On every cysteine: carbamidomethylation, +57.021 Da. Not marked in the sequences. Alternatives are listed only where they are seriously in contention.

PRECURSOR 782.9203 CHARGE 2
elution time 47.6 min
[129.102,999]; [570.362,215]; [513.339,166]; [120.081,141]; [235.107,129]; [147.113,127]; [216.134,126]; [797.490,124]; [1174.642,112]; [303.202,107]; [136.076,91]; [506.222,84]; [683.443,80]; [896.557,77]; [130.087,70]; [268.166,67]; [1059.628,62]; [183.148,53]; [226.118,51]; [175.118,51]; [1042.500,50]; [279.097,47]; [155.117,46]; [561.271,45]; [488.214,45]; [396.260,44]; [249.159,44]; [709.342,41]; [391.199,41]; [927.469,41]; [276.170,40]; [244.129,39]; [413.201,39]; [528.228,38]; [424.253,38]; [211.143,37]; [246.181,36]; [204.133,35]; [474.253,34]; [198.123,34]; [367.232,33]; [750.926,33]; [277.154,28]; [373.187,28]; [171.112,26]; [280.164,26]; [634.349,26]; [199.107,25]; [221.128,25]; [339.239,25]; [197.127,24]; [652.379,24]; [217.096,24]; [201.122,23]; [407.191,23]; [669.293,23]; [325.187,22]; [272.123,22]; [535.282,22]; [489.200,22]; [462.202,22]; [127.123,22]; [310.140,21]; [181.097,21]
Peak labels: y_1-H2O+ at 129.102 | y_6+ at 570.362 | y_5+ at 513.339 | Imm-F at 120.081 | a_2+ at 235.107 | y_1+ at 147.113 | KD-CO internal at 216.134 | y_8+ at 797.490 | y_11+ at 1174.642 | y_3+ at 303.202 | Imm-Y at 136.076 | b_4+ at 506.222 | y_7+ at 683.443 | y_9+ at 896.557 | y_1-NH3+ at 130.087 | LGP internal at 268.166 | y_10+ at 1059.628 | PL-CO internal at 183.148 | DY internal at 279.097 | b_4-H2O+ at 488.214 | b_3+ at 391.199 | FK internal at 276.170 | KD internal at 244.129 | PL internal at 211.143 | y_2+ at 246.181 | PLGV internal at 367.232 | b_3-H2O+ at 373.187 | LG internal at 171.112 | KDY internal at 407.191 | b_5+ at 669.293 | GPLG internal at 325.187 | b_4-NH3+ at 489.200
Peptide call: DFKDYVNLGPLGVK (99%)
Modified residues: none
Calculated mass: 1563.8297 Da
Precursor mass error: -2.3 ppm
Intensity explained: 76%
Backbone bonds with an ion: 10 of 13

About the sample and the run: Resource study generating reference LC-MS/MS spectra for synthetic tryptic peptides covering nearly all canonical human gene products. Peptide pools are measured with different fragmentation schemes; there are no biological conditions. Recorded for this sample: run type: standard. Fragment ions were generated by HCD. Sample: chemically synthesised peptides.